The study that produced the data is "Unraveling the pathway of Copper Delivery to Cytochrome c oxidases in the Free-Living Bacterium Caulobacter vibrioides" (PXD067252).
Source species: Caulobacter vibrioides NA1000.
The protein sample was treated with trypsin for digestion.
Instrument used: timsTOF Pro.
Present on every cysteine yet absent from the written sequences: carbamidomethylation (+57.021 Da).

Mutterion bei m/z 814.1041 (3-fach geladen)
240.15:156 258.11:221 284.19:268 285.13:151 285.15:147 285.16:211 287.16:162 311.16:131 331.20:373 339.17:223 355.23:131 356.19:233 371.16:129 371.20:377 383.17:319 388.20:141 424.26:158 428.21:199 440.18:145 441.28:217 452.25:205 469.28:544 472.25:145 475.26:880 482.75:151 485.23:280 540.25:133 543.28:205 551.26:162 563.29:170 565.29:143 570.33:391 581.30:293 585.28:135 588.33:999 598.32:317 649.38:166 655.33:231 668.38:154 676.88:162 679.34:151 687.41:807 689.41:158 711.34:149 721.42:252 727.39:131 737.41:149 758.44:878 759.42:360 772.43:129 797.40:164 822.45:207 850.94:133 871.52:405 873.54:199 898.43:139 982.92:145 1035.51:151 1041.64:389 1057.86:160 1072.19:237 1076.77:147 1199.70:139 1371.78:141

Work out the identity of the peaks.
ion	m/z
internal-EGA	258.11
internal-GLL	284.19
b3	285.16
y3	331.20
b4-17	339.17
internal-GLLA	355.23
b4	356.19
b5-17	452.25
b5	469.28
y5	475.26
y6-18	570.33
b6-17	581.30
y6	588.33
b6	598.32
b7	655.33
y16-18^2	676.88
y7	687.41
y17^2	721.42
y8	758.44
b9	797.40
y19^2	822.45
y9	871.52
y11	1041.64
y13	1199.70

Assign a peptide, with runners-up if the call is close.
GNLAIEGAATTAGGGGTGLLAVLGSSPK (0.99)

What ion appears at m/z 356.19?
m/z 356.19 is due to b4, that is, the first 4 residues (GNLA), charge 1+.

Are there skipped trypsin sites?
None.

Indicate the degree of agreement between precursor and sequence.
Theoretical m/z 814.1062; mass error -2.6 ppm.

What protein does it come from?
Translocation and assembly module TamB C-terminal domain-containing protein (CCNA_01676, A0A0H3C8I6), residues 402 to 429.